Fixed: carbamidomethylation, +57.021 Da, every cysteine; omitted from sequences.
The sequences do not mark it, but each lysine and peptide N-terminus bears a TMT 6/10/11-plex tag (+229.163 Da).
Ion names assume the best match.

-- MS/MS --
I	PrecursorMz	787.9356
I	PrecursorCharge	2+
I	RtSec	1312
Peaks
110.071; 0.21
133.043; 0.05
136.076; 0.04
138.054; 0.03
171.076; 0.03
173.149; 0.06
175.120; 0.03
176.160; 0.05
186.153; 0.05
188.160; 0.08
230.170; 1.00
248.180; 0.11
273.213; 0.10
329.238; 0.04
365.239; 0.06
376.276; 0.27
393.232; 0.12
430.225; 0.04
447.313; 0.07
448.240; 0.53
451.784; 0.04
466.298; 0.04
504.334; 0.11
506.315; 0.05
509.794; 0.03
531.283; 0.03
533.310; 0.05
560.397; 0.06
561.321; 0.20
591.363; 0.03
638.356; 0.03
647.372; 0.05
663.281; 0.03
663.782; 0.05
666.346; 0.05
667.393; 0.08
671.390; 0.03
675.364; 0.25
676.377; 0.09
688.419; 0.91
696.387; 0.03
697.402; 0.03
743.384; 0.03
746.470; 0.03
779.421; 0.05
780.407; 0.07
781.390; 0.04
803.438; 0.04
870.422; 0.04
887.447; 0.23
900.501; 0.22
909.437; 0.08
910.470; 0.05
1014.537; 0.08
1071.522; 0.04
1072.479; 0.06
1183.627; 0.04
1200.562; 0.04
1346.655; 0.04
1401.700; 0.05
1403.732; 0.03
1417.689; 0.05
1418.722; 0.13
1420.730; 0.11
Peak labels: no assignments
Rank 1: unassigned
Observed mass: 1573.857 Da

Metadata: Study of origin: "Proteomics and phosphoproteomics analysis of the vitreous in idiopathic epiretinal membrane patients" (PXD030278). The sample comes from Homo sapiens. Sample conditions: material: vitreous humor. Protease: trypsin. MS instrument: Orbitrap Exploris 480 | fragmentation: HCD.